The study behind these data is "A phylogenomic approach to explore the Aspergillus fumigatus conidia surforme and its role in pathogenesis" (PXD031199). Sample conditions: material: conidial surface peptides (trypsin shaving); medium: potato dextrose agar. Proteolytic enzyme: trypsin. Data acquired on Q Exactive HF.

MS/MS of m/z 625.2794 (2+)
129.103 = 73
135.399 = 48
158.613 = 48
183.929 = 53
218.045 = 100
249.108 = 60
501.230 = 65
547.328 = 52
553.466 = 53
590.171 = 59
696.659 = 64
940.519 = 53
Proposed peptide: KGEGEATEQATE (prob. 60%); other (prob. 40%)
Measured neutral mass: 1248.544 Da
Annotated peaks:
129.103 = 73 = unknown
135.399 = 48 = unknown
158.613 = 48 = unknown
183.929 = 53 = unknown
218.045 = 100 = unknown
249.108 = 60 = y2
501.230 = 65 = b5
547.328 = 52 = unknown
553.466 = 53 = unknown
590.171 = 59 = unknown
696.659 = 64 = unknown
940.519 = 53 = unknown